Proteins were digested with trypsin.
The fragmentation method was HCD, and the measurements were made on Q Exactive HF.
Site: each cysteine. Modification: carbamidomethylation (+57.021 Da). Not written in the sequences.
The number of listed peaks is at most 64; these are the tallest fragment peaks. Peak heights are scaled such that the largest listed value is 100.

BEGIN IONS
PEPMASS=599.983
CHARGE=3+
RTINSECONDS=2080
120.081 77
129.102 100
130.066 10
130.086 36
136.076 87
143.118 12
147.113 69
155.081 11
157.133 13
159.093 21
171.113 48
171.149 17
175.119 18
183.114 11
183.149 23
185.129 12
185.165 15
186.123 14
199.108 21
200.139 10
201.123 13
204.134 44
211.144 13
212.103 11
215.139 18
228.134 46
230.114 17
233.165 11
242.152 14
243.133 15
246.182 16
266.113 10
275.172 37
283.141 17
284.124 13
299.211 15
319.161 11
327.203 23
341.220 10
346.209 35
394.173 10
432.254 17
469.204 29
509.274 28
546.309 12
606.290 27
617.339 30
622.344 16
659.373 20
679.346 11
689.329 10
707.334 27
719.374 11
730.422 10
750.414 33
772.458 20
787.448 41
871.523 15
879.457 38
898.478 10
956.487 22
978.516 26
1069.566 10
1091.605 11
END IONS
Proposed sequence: TPLEEHLVEGALYAAGK
Certainty: confident, 99%
Formula: C81H128N20O26; Monoisotopic mass: 1796.9309 Da; Intensity explained: 47%; Backbone bonds with an ion: 9 of 16; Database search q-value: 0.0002; Observed mass: 1796.927 Da; Order taken from the database: T1-P2, L3-H6, L7-V8, G10-L12
Ion assignments: 147.113 = y1 | 204.134 = y2 | 275.172 = y3 | 346.209 = y4 | 509.274 = y5 | 750.414 = y8 | 879.457 = y9 | 1091.605 = y11 | 546.309 = y11 2+ | 199.108 = b2 | 707.334 = b6 | 129.102 = y1-H2O | 130.086 = y1-NH3 | 186.123 = y2-H2O | 689.329 = b6-H2O | 171.113 = a2 | 242.152 = internal GAL | 606.290 = internal PLEEH | 719.374 = internal PLEEHL | 136.076 = immonium Y